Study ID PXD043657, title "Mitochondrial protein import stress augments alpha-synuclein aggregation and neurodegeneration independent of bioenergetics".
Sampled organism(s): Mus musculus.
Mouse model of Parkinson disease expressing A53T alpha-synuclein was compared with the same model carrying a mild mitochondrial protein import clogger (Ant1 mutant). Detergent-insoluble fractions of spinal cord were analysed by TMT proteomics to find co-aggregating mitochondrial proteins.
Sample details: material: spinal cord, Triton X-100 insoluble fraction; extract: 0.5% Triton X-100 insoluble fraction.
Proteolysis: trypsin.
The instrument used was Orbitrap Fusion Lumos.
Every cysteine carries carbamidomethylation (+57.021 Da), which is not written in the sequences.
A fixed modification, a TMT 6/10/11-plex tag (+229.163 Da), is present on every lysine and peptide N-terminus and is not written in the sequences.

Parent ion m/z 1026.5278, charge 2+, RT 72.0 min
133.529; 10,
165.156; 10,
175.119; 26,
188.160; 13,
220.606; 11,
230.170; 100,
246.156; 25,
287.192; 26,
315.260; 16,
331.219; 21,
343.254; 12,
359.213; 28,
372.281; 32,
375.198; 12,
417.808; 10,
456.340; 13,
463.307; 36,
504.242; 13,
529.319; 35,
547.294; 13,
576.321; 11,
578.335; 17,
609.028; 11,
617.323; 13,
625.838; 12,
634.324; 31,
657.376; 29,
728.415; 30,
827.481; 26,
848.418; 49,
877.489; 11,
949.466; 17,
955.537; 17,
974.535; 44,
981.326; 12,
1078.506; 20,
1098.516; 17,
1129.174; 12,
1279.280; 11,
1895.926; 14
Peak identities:
  463.307 y2 +SK
  578.335 y3 +D
  877.489 y6 +GLE
  974.535 y7 +P
  359.213 b1 +E
  547.294 b3 +TS
  634.324 b4 +S
  848.418 b6 +VD
  949.466 b7 +T
  1078.506 b8 +E
  331.219 a1
  230.170 cleaved tag
Assignment: ETSSVDTEPGLEDSK (firm, 99%)
Modifications: only the fixed ones; Molecular formula: C80[13C]8H144N18[15N]2O35; Precursor mass error: +4.8 ppm; Bond coverage: 9 of 14; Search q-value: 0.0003; Species: Mus musculus; Order not fixed by the main ion series: T2-S3, V5-D6, G10-E12, S14-K15
Likely interfering peptide: GIEQAVQSHAVAEEEAR, 2+, precursor 1027.03. Ions: y1 175.119, y2 246.156, y3 375.198, y4 504.242, b3 529.319, b4 657.376, b5 728.415, b6 827.481, b7 955.537, y10 1098.516